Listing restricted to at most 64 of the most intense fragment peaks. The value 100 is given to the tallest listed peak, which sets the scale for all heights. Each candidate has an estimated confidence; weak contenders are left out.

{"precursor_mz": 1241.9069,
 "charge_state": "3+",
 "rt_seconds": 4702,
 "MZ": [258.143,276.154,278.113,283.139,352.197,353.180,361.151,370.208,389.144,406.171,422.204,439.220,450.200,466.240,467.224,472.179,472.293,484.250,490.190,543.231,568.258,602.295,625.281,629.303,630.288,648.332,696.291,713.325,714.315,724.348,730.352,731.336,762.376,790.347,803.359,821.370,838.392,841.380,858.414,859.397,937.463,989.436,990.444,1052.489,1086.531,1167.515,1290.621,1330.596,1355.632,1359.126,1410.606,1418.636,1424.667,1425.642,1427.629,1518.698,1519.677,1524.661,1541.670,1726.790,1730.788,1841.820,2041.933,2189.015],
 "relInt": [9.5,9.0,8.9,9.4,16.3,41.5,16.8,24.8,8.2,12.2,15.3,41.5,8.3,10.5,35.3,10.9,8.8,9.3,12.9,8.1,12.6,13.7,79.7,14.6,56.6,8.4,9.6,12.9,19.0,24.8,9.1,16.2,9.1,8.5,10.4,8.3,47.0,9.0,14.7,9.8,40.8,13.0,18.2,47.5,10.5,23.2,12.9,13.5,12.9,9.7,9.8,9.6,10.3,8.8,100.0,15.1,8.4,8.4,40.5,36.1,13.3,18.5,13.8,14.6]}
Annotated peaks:
y(2)+ +EK	276.154
y(3)+ +Y	439.220
y(4)+ +E	568.258
y(5)+ +G	625.281
y(6)+ +V	724.348
y(7)+ +N	838.392
y(8)+ +V	937.463
y(9)+ +D	1052.489
y(10)+ +D	1167.515
y(12)+ +PY	1427.629
y(12)++	714.315
y(13)+ +N	1541.670
y(15)+ +GK	1726.790
y(16)+ +D	1841.820
y(18)+ +SL	2041.933
y(19)+ +F	2189.015
y(2)-H2O+	258.143
y(7)-NH3+	821.370
y(12)-NH3+	1410.606
y(13)-NH3+	1524.661
b(13)-H2O+	1418.636
b(14)-NH3+	1518.698
NY internal	278.113
TQM internal	361.151
VNVG internal	370.208
QNY internal	406.171
NPYD internal	490.190
Ranked matches:
#1 NLQNYTQMGGSLEVFSLDGKNPYDDVNVGEYEK 99%
PTMs: none | Molecular formula: C162H243N41O58S | Calculated mass: 3722.7046 Da | Share of listed intensity explained: 58% | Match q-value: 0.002 | Neutral mass: 3722.699 Da | Residues whose order the peaks leave open: N1-V14, S16-L17, G19-K20, P22-Y23, E32-K33

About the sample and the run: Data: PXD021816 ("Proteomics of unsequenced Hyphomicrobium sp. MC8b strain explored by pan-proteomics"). Sample source (organism): Hyphomicrobium sp. MC8b. The proteins had been digested by trypsin. MS/MS acquired on Q Exactive HF.